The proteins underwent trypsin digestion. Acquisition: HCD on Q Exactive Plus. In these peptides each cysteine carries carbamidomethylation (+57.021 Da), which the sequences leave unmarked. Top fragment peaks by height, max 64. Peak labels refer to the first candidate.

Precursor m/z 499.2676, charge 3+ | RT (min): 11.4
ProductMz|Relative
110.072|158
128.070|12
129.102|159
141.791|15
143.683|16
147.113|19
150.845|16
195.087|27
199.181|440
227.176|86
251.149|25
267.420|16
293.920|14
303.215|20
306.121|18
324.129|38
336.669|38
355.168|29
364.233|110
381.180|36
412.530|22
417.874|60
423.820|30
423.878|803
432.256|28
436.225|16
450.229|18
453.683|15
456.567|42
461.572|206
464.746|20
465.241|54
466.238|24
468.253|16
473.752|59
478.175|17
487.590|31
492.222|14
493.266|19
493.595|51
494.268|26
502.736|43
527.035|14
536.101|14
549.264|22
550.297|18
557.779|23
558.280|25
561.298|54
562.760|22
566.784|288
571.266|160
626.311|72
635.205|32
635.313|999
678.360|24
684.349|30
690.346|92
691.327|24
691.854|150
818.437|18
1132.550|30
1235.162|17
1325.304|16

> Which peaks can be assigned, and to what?
imm H 110.072; y1-H2O 129.102; y1 147.113; internal HG 195.087; a2 199.181; b2 227.176; internal IH 251.149; y2 303.215; internal HGE-H2O 306.121; internal HGE 324.129; y5-H2O++ 336.669; b3 364.233; y10+++ 423.878; y3 432.256; y11+++ 461.572; y7-H2O++ 464.746; y7-NH3++ 465.241; b8++ 468.253; y7++ 473.752; precursor-H2O+++ 493.266; precursor-NH3+++ 493.595; b5 550.297; y9-H2O++ 557.779; y9-H2O++ isotope 558.280; y4 561.298; y9++ 566.784; y10-H2O++ 626.311; y10++ 635.313; b6 678.360; y5 690.346; y11++ 691.854; y6 818.437; y9 1132.550

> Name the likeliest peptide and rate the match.
IIHGEQKEEERK - 99%